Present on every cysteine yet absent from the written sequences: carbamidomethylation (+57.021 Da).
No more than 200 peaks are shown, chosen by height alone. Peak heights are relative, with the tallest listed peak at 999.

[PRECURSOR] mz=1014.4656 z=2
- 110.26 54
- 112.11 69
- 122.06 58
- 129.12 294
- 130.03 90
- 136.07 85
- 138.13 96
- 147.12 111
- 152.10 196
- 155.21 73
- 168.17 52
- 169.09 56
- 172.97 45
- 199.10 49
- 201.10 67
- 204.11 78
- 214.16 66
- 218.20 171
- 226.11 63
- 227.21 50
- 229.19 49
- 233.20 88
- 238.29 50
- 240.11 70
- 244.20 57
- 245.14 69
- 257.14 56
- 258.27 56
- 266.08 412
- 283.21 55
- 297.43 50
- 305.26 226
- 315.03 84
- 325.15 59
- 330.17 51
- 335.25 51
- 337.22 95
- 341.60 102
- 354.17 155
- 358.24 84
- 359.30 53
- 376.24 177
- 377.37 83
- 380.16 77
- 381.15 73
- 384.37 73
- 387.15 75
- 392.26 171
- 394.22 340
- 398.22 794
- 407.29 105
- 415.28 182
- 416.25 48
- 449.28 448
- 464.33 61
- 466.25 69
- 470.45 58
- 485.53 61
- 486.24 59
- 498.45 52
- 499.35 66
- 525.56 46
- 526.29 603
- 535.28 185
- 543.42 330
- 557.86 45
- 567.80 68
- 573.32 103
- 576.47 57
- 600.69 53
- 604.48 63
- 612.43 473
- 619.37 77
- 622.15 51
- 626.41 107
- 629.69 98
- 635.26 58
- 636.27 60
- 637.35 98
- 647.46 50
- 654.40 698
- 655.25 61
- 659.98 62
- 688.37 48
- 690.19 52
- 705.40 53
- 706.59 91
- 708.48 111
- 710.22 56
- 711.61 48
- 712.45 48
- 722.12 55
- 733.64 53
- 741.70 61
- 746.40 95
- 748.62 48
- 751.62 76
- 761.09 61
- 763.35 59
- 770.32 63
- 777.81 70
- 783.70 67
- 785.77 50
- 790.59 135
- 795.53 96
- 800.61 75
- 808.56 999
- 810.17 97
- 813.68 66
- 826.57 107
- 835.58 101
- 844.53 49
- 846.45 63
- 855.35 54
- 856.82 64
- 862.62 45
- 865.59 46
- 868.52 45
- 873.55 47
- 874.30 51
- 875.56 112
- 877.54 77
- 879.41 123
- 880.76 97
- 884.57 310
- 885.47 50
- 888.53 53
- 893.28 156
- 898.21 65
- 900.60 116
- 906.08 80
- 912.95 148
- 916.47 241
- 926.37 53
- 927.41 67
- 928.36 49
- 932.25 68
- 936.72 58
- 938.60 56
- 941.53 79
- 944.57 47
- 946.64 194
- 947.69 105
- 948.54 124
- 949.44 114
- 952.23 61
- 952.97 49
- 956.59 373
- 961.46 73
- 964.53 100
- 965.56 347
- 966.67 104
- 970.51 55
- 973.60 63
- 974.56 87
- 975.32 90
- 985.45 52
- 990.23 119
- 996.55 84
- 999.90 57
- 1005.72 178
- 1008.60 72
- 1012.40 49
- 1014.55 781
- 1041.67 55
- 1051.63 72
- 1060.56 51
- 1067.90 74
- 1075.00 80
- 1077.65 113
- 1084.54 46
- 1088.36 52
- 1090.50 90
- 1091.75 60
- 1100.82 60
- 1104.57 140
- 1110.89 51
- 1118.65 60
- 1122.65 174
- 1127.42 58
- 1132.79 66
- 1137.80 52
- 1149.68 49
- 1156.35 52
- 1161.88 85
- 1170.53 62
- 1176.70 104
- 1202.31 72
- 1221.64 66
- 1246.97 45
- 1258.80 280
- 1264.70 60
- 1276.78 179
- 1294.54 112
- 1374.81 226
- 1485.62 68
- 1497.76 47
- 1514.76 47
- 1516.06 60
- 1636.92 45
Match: FIHQQPQSSS[Phospho]PVYGSSAK
Confidence in the match: 80%
Also possible: FIHQQPQSS[Phospho]SPVYGSSAK [15%]
The peaks do not settle the modification site.
Taxon: Homo sapiens | Measured neutral mass: 2026.917 Da
Labelled peaks for the leading candidate: {"147.12": "y1", "218.20": "y2", "305.26": "y3", "392.26": "y4", "449.28": "y5", "612.43": "y6", "808.56": "y8", "975.32": "y9", "1149.68": "y11", "1374.81": "y13", "884.57": "y16²⁺", "398.22": "b3", "526.29": "b4", "654.40": "b5", "879.41": "b7", "1636.92": "b14", "906.08": "b16²⁺", "129.12": "y1-H2O", "877.54": "y9-H3PO4", "964.53": "y10-H3PO4", "1051.63": "y11-H3PO4", "1276.78": "y13-H3PO4", "835.58": "y16-H3PO4²⁺", "637.35": "b5-NH3", "948.54": "b8-H2O", "1122.65": "b10-H3PO4", "233.20": "a2", "626.41": "a5", "938.60": "a8", "790.59": "b13²⁺ or y8-H2O", "965.56": "p-H3PO4²⁺", "1005.72": "p-H2O²⁺", "110.26": "imm. H", "136.07": "imm. Y", "655.25": "b5+i"}

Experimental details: Sample source (organism): Homo sapiens. Experimental condition: material: formalin-fixed paraffin-embedded brain tissue; clinical group: glioblastoma multiforme. Acquired on Orbitrap Fusion Lumos. MS2 resolution: low (0.5 m/z tolerance).